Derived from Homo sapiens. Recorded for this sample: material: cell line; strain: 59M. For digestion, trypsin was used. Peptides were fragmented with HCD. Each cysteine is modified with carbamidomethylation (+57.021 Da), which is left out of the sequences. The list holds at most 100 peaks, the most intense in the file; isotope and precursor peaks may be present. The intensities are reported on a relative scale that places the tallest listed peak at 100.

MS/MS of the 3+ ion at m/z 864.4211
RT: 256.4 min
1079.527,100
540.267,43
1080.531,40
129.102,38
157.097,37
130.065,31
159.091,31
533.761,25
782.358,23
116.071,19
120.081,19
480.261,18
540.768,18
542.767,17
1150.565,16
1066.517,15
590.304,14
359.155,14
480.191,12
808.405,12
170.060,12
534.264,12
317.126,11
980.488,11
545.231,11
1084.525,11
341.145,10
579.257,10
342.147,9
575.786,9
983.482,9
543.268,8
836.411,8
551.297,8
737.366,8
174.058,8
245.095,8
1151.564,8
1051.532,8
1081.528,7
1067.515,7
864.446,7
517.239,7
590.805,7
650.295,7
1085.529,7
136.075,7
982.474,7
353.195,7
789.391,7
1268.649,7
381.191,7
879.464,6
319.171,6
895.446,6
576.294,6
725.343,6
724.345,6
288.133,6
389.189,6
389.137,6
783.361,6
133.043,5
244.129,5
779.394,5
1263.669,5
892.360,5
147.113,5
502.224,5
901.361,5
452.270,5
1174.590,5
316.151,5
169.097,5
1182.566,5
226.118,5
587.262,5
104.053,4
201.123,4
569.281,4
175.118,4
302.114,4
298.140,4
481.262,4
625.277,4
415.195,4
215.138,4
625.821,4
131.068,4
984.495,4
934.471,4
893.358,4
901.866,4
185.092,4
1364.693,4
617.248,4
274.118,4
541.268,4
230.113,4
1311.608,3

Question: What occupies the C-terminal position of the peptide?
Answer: Arginine, R.

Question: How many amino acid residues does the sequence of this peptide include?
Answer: The peptide has 24 residues.

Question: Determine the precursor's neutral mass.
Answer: Neutral mass = 3 × (m/z − 1.00728) = 2590.241 Da.

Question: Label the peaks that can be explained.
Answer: y1 = 175.118 | y3 = 319.171 | y6 = 725.343 | y7 = 782.358 | y8 = 895.446 | y9 = 982.474 | y10 = 1079.527 | y10^2 = 540.267 | y11 = 1150.565 | y11^2 = 575.786 | y13 = 1364.693 | y18^2 = 934.471 | b1 = 174.058 | b2 = 245.095 | b5 = 625.277 | b6 = 724.345 | int(VGS-H2O) = 226.118 | int(VGS) = 244.129 | int(PPW) = 381.191 | int(PPWV) = 480.261 | int(PWVPA) = 551.297 | imm. M = 104.053 | imm. F = 120.081 | imm. C(cam) = 133.043 | imm. W = 159.091 | int(PPWV) M+1 = 481.262 | y10^2 M+1 = 540.768 | y10^2 M+2 = 541.268 | y7 M+1 = 783.361 | y10 M+1 = 1080.531 | y10 M+2 = 1081.528 | y11 M+1 = 1151.564

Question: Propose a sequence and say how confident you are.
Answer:
1. (+42.01)-MAPPWVPAMGFTLAPSLGCFVGSR - confident, 99%

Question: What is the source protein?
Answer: Translocator protein (TSPO, P30536), residues 1 to 24.